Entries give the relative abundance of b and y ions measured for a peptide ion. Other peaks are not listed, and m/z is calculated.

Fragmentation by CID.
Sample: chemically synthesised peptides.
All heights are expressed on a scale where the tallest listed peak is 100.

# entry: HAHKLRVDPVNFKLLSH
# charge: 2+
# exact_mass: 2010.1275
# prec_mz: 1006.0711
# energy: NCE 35
m/z intensidad asignación
356.193 1.0 y3
469.277 3.0 y4
597.372 3.0 y5
707.889 4.0 b12(2+)
743.442 2.0 b6
744.440 3.0 y6
771.936 3.0 b13(2+)
828.478 12.0 b14(2+)
833.494 2.0 y14(2+)
842.511 5.0 b7
858.483 2.0 y7
885.020 20.0 b15(2+)
902.023 16.0 y15(2+)
928.536 75.0 b16(2+)
937.542 44.0 y16(2+)
957.538 100.0 b8
1054.590 48.0 b9
1153.659 6.0 b10
1169.631 1.0 y10
1267.702 4.0 b11
1268.700 4.0 y11
1414.770 4.0 b12
1424.801 2.0 y12
1537.885 1.0 y13
1542.865 4.0 b13
1655.949 4.0 b14
1769.033 2.0 b15
//

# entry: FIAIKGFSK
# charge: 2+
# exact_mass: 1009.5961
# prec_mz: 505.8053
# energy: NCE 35
m/z intensidad asignación
234.145 7.0 y2
261.160 22.0 b2
332.197 14.0 b3
375.729 30.0 y7(2+)
381.213 1.0 y3
432.271 8.0 y8(2+)
432.753 5.0 b8(2+)
438.235 16.0 y4
445.281 4.0 b4
566.330 20.0 y5
679.414 16.0 y6
750.451 100.0 y7
777.466 3.0 b7
863.535 2.0 y8
864.498 4.0 b8
//

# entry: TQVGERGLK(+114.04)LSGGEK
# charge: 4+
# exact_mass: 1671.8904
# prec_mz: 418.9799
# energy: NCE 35
m/z intensidad asignación
230.114 21.0 b2
239.119 1.0 y5(2+)
295.661 1.0 y6(2+)
329.182 5.0 b3
333.177 2.0 y3
334.857 1.0 y9(3+)
336.177 2.0 b6(2+)
361.868 5.0 b9(3+)
364.688 2.0 b7(2+)
386.203 8.0 b4
390.198 67.0 y4
399.563 44.0 b10(3+)
428.574 2.0 b11(3+)
429.905 3.0 y11(3+)
448.913 18.0 y12(3+)
477.230 29.0 y5
481.935 100.0 y13(3+)
501.783 2.0 y9(2+)
509.602 5.0 b14(3+)
515.246 3.0 b5
524.622 5.0 y14(3+)
542.299 3.0 b9(2+)
590.314 9.0 y6
598.841 2.0 b10(2+)
644.354 3.0 y11(2+)
672.865 5.0 y12(2+)
722.399 3.0 y13(2+)
//

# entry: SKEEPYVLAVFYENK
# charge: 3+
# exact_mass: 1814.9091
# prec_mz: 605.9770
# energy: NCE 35
m/z intensidad asignación
216.134 2.8 b2
261.156 5.6 y2
277.134 2.8 y4(2+)
345.177 1.4 b3
367.671 2.8 b6(2+)
390.198 13.9 y3
400.203 6.9 y6(2+)
417.206 9.7 b7(2+)
435.721 5.6 y7(2+)
474.219 22.2 b4
492.263 19.4 y8(2+)
509.266 40.3 b9(2+)
541.798 9.7 y9(2+)
553.262 38.9 y4
558.800 100.0 b10(2+)
571.272 6.9 b5
623.329 2.8 y10(2+)
632.335 38.9 b11(2+)
671.856 8.3 y11(2+)
700.330 69.4 y5
713.866 22.2 b12(2+)
734.336 5.6 b6
736.377 2.8 y12(2+)
778.388 16.7 b13(2+)
799.398 33.3 y6
800.898 13.9 y13(2+)
833.404 9.7 b7
835.409 15.3 b14(2+)
864.946 2.8 y14(2+)
870.436 11.1 y7
946.488 5.6 b8
983.520 4.2 y8
1017.525 11.1 b9
1082.588 5.6 y9
1116.594 2.8 b10
//

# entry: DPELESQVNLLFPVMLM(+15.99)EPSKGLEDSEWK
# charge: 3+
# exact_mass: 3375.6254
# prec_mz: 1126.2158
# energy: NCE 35
m/z intensidad asignación
333.192 1.5 y2
342.130 6.2 b3
455.214 10.8 b4
549.267 7.7 y4
584.256 23.1 b5
638.314 4.6 y11(2+)
664.294 3.1 y5
671.288 10.8 b6
776.353 3.1 y13(2+)
793.336 1.5 y6
799.347 18.5 b7
832.895 3.1 y14(2+)
898.415 40.0 b8
963.442 4.6 y8
996.476 86.1 y17(2+)
1012.458 6.2 b9
1070.010 100.0 y18(2+)
1091.537 4.6 y9
1183.095 24.6 y20(2+)
1207.603 4.6 b21(2+)
1238.626 20.0 b11
1240.116 50.8 y21(2+)
1275.622 7.7 y11
1289.650 83.1 y22(2+)
1292.656 1.5 b23(2+)
1353.680 3.1 y23(2+)
1357.177 3.1 b24(2+)
1385.695 13.8 b12
1397.196 86.1 y24(2+)
1404.664 4.6 y12
1414.690 1.5 b25(2+)
1461.717 66.2 y25(2+)
1518.259 35.4 y26(2+)
1551.700 3.1 y13
1582.780 4.6 y27(2+)
1991.945 3.1 y17
//

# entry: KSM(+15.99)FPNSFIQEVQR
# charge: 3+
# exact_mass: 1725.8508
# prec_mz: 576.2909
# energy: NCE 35
m/z intensidad asignación
175.119 7.0 y1
201.627 3.0 y3(2+)
216.134 2.0 b2
303.178 17.0 y2
304.149 3.0 b5(2+)
330.177 17.0 y5(2+)
361.171 2.0 b6(2+)
363.170 5.0 b3
386.719 23.0 y6(2+)
402.246 34.0 y3
404.687 6.0 b7(2+)
460.253 11.0 y7(2+)
478.221 27.0 b8(2+)
503.769 10.0 y8(2+)
510.238 22.0 b4
531.289 56.0 y4
534.763 91.0 b9(2+)
560.791 14.0 y9(2+)
598.792 26.0 b10(2+)
607.291 3.0 b5
609.317 10.0 y10(2+)
659.347 100.0 y5
663.313 47.0 b11(2+)
682.852 8.0 y11(2+)
712.848 13.0 b12(2+)
721.334 6.0 b6
756.369 7.0 y12(2+)
772.431 34.0 y6
776.877 37.0 b13(2+)
799.885 5.0 y13(2+)
808.366 10.0 b7
919.500 2.0 y7
955.434 26.0 b8
1006.532 3.0 y8
1068.518 15.0 b9
//

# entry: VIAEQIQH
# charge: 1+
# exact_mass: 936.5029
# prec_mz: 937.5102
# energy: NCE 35
m/z intensidad asignación
284.197 7.0 b3
397.219 20.0 y3
413.239 8.0 b4
525.278 11.0 y4
541.298 48.0 b5
654.382 100.0 b6
725.358 35.0 y6
782.441 51.0 b7
838.442 2.0 y7
//

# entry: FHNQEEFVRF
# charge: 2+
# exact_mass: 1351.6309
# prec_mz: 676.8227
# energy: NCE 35
m/z intensidad asignación
285.135 52.1 b2
322.187 25.0 y2
328.643 4.2 b5(2+)
393.164 2.1 b6(2+)
399.178 52.1 b3
413.708 6.2 y6(2+)
421.256 6.2 y3
466.698 20.8 b7(2+)
477.738 6.2 y7(2+)
516.233 6.2 b8(2+)
527.236 10.4 b4
534.759 4.2 y8(2+)
568.324 27.1 y4
594.283 66.7 b9(2+)
603.289 79.2 y9(2+)
656.279 12.5 b5
697.367 20.8 y5
785.321 10.4 b6
826.409 20.8 y6
932.390 14.6 b7
954.468 22.9 y7
1031.458 18.8 b8
1068.511 100.0 y8
//

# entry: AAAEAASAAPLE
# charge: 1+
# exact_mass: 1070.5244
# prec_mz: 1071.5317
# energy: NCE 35
m/z intensidad asignación
343.161 1.0 b4
358.197 4.0 y3
414.198 2.0 b5
429.234 5.0 y4
485.235 3.0 b6
572.267 7.0 b7
587.304 4.0 y6
643.305 30.0 b8
658.341 7.0 y7
714.342 100.0 b9
729.378 3.0 y8
811.394 1.0 b10
858.420 1.0 y9
924.479 16.0 b11
929.457 2.0 y10
//

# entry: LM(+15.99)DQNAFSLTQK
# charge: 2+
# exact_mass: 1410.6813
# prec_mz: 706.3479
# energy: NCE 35
m/z intensidad asignación
261.127 16.0 b2
275.171 7.0 y2
376.154 59.0 b3
489.303 23.0 y4
504.212 12.0 b4
518.775 1.0 y9(2+)
576.335 98.0 y5
618.255 18.0 b5
649.806 19.0 y11(2+)
689.292 39.0 b6
723.404 79.0 y6
794.441 41.0 y7
836.361 22.0 b7
908.484 44.0 y8
923.393 6.0 b8
1036.477 31.0 b9
1137.525 5.0 b10
1151.569 100.0 y10
1265.583 6.0 b11
//

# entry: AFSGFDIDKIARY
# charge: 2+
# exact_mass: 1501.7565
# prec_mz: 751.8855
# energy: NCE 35
m/z intensidad asignación
306.145 2.0 b3
338.182 4.0 y2
363.166 2.0 b4
409.219 14.0 y3
439.758 2.0 y7(2+)
491.237 2.0 b9(2+)
497.272 3.0 y8(2+)
510.235 3.0 b5
522.303 17.0 y4
570.806 6.0 y9(2+)
599.317 19.0 y10(2+)
625.262 9.0 b6
642.833 100.0 y11(2+)
650.398 43.0 y5
661.349 19.0 b12(2+)
716.367 18.0 y12(2+)
738.346 3.0 b7
765.425 28.0 y6
853.373 11.0 b8
878.509 27.0 y7
981.468 3.0 b9
993.536 32.0 y8
1094.552 10.0 b10
1140.605 8.0 y9
1165.589 4.0 b11
1197.626 10.0 y10
1284.658 16.0 y11
//

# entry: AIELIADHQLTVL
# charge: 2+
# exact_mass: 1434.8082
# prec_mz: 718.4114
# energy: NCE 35
m/z intensidad asignación
231.170 13.3 y2
332.218 13.3 y3
540.339 6.7 b5
552.806 20.0 b10(2+)
603.330 53.3 b11(2+)
611.376 13.3 b6
652.864 100.0 b12(2+)
710.420 26.7 y6
825.446 6.7 y7
896.484 6.7 y8
991.521 6.7 b9
1104.605 80.0 b10
1205.652 66.7 b11
//